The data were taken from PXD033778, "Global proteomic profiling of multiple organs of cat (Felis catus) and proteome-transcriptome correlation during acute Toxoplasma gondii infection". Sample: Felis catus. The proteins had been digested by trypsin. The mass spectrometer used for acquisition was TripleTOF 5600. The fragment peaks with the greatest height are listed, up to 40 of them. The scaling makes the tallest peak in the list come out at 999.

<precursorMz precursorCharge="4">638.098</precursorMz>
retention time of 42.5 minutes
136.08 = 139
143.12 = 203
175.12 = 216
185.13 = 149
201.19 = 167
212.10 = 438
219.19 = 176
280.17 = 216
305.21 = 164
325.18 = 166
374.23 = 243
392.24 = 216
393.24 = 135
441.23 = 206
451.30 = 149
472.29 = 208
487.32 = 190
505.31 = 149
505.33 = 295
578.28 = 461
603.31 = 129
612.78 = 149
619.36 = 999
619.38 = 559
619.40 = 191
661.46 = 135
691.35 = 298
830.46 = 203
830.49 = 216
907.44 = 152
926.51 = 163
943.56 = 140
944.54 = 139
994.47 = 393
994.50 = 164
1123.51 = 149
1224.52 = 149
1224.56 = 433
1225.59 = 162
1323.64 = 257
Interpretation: [iTRAQ8plex]-SLNPNLLAVVTESTDIHHER
Probability correct: 0.99
Close rivals: none found
Elemental formula: C103[13C]7H181N32[15N]O36
Calculated monoisotopic mass: 2548.3552 Da
Bonds covered: 13 of 19
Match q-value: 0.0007
Protein's organism: Felis catus
Neutral mass: 2548.363 Da
Residues the ladder does not order: P4-N5, L7-V9, T14-D15, H17-E19
Ion assignments:
- y_1, 175.12
- internal LA, 185.13
- y_3-H2O++, 212.10
- b_1, 392.24
- b_2-H2O, 487.32
- b_2, 505.33
- y_4, 578.28
- y_10++, 612.78
- b_3, 619.38
- y_5, 691.35
- b_5, 830.46
- y_7, 907.44
- b_6-NH3, 926.51
- b_6, 943.56
- y_8, 994.47
- y_9, 1123.51
- y_10, 1224.56
- y_11, 1323.64